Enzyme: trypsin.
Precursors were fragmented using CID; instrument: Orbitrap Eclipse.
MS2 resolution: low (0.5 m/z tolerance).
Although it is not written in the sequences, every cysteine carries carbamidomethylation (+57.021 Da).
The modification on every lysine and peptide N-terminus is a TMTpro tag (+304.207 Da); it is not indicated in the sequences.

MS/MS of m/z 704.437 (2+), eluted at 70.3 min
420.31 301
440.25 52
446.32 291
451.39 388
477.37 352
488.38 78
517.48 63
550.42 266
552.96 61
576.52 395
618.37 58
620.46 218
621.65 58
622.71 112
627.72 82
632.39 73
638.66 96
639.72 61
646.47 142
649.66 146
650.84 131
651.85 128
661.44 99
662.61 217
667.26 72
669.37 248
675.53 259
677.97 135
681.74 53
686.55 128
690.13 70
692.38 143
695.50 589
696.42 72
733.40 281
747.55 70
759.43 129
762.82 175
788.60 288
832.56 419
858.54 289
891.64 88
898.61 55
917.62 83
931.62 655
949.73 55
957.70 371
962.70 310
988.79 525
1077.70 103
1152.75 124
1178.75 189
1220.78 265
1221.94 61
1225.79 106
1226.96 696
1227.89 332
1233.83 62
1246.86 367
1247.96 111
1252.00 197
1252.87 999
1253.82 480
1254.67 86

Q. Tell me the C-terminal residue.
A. K = lysine.

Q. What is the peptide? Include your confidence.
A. DPELVVK
Match confidence: very strong

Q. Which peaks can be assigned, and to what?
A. y1 451.39, y2 550.42, y3 649.66, y5 891.64, y5^2+ 446.32, y6 988.79, b1 420.31, b2 517.48, b3 646.47, b4 759.43, b5 858.54, b6 957.70, y3-17 632.39, a3 618.37, precursor-18^2+ 695.50

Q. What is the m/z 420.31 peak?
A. The peak at m/z 420.31 is b1: the first residue (D), charge 1+.